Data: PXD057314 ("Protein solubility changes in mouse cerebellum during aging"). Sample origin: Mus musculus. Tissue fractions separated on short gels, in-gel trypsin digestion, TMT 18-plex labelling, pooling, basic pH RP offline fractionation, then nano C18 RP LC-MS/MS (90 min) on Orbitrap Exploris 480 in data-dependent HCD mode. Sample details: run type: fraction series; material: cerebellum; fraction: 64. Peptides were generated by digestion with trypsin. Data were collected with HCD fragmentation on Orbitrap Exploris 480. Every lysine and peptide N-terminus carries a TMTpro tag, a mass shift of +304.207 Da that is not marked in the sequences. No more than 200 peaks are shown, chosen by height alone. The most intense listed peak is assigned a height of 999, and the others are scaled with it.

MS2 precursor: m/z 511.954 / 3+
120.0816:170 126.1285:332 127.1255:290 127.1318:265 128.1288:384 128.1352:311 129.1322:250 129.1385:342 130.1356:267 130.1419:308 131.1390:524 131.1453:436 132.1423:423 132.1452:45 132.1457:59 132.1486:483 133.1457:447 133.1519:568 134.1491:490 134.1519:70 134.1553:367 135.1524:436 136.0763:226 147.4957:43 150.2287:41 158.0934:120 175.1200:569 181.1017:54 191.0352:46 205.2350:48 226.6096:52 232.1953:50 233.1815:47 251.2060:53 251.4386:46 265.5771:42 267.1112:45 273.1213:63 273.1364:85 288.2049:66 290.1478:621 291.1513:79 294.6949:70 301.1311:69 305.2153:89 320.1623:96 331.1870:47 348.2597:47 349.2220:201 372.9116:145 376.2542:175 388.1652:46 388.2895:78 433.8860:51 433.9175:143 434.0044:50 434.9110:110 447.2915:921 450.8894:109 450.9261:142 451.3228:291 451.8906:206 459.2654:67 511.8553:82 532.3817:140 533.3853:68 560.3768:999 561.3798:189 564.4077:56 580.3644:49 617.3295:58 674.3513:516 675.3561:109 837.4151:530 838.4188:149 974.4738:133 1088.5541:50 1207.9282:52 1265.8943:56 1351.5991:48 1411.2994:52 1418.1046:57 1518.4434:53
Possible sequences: {"AAIHYGVIDDR": "99%"}
Modifications: only the fixed ones; Molecular formula: C62[13C]7H109N17[15N]2O20; Calculated mass: 1532.8272 Da; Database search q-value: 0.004; Source protein: Cysteine-rich secretory protein LCCL domain-containing 2 (Crispld2, Q8BZQ2); Location: 332-342; Taxon: Mus musculus; Neutral mass: 1532.840 Da; Order taken from the database: V7-D9
Annotated peaks: 126.1285 is tag reporter; 127.1255 is tag reporter; 127.1318 is tag reporter; 128.1288 is tag reporter; 128.1352 is tag reporter; 129.1322 is tag reporter; 129.1385 is tag reporter; 130.1356 is tag reporter; 130.1419 is tag reporter; 131.1390 is tag reporter; 131.1453 is tag reporter; 132.1423 is tag reporter; 132.1452 is tag reporter; 132.1457 is tag reporter; 132.1486 is tag reporter; 133.1457 is tag reporter; 133.1519 is tag reporter; 134.1491 is tag reporter; 134.1519 is tag reporter; 134.1553 is tag reporter; 135.1524 is tag reporter; 136.0763 is immonium Y; 158.0934 is y1-17; 175.1200 is y1; 273.1213 is y2-17; 273.1364 is int. HY-28; 290.1478 is y2; 291.1513 is y2 iso1; 301.1311 is int. HY; 305.2153 is cleaved tag; 320.1623 is int. YGV; 348.2597 is a1; 349.2220 is b4(2+); 376.2542 is b1; 447.2915 is b2; 459.2654 is b6(2+); 532.3817 is a3; 533.3853 is a3 iso1; 560.3768 is b3; 561.3798 is b3 iso1; 617.3295 is y5; 674.3513 is y6; 675.3561 is y6 iso1; 837.4151 is y7; 838.4188 is y7 iso1; 974.4738 is y8